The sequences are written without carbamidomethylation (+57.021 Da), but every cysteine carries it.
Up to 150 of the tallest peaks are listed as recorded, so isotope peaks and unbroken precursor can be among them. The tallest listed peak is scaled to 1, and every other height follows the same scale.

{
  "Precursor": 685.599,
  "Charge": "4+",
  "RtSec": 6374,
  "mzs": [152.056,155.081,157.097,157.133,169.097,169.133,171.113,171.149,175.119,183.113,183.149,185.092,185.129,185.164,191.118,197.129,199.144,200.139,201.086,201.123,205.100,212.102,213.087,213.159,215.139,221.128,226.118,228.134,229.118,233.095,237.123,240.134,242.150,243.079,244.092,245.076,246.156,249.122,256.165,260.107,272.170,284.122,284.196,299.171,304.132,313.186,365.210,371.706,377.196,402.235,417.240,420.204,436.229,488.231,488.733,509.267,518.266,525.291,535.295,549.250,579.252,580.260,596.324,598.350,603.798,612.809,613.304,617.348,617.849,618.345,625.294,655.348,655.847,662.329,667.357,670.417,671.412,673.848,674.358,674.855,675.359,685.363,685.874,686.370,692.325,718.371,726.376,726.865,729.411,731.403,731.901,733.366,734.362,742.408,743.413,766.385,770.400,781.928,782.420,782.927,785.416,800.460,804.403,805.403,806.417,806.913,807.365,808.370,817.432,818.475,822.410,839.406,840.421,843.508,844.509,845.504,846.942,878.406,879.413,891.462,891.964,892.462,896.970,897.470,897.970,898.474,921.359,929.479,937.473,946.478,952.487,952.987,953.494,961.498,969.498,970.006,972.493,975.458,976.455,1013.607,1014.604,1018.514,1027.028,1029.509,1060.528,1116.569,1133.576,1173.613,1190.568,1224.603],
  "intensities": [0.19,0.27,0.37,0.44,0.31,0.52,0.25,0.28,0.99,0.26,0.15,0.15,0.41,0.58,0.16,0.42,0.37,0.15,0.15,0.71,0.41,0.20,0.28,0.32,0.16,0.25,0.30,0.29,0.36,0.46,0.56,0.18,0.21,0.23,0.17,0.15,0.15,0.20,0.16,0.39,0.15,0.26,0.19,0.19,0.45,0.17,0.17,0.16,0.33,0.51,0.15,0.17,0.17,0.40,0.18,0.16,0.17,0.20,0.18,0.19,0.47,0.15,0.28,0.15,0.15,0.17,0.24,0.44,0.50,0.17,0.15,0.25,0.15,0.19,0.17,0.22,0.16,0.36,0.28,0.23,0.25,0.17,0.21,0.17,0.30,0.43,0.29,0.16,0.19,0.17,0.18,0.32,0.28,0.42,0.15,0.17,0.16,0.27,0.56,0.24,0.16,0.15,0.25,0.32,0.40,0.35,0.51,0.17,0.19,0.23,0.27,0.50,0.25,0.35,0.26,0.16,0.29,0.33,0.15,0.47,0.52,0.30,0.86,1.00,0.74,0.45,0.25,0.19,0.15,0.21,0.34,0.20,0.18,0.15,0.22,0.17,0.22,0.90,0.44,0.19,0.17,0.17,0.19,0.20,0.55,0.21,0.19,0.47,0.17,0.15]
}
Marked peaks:
* 175.119 = y(1)
* 185.164 = a(2)
* 213.159 = b(2)
* 246.156 = y(2)
* 377.196 = y(3)
* 488.231 = y(9)++
* 488.733 = y(9)++ isotope
* 579.252 = y(5)
* 580.260 = y(5) isotope
* 807.365 = y(7)
* 808.370 = y(7) isotope
* 878.406 = y(8)
* 879.413 = y(8) isotope
* 975.458 = y(9)
* 976.455 = y(9) isotope
Matches:
#1 LVPPDRIIVCESGLNTPADLSDMAR | 90%
Modified residues: only the fixed ones; Calculated monoisotopic mass: 2738.3731 Da; Share of listed intensity explained: 14%; Backbone bonds with an ion: 8 of 24; Species: Ruegeria pomeroyi; Neutral mass: 2738.367 Da

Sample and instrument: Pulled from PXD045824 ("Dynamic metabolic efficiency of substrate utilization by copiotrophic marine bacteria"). Species in the dataset: Alteromonas macleodii and Ruegeria pomeroyi DSS-3. Sample conditions: strain: DSS-3; material: cells; medium: glucose + acetate. Digested with trypsin. Mass spectrometer: Orbitrap Fusion.